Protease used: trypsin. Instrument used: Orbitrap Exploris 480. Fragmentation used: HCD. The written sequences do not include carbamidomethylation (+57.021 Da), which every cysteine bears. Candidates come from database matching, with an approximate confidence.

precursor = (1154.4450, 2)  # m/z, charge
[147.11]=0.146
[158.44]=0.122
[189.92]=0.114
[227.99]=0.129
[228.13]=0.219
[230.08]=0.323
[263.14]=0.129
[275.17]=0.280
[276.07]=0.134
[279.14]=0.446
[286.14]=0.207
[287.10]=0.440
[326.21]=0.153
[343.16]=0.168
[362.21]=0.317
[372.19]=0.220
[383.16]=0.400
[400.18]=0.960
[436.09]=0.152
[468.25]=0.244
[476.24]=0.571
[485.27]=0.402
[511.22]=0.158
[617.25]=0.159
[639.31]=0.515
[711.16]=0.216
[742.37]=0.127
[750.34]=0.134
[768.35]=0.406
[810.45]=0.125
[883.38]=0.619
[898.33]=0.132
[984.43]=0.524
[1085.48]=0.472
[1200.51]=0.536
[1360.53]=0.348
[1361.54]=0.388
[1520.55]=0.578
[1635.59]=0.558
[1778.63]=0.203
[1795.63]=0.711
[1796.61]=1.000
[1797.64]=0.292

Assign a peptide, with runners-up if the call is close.
INDGICDCCDTTDEYNSGAK 99%

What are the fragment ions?
b4 at 400.18; y15 at 1795.63; y8 at 883.38; y13 at 1520.55; y5 at 476.24; y14 at 1635.59; y11 at 1200.51; y9 at 984.43; y6 at 639.31; y10 at 1085.48; NDG internal at 287.10; y7 at 768.35; b4-NH3 at 383.16; y12 at 1360.53; ND internal at 230.08; y4 at 362.21; y3 at 275.17; a4 at 372.19; b2 at 228.13; DGI internal at 286.14; b3 at 343.16; CDC internal at 436.09; y1 at 147.11; y7-H2O at 750.34; CD internal at 276.07; y15++ at 898.33

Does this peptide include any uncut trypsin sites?
There are none.

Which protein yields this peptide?
Glucosidase 2 subunit beta (prkcsh, A0A8M2BBI5), residues 140 to 159.

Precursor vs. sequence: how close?
Compared with the calculated m/z (1154.4436), the error amounts to +1.2 ppm.

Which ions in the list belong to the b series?
b2, b3 and b4.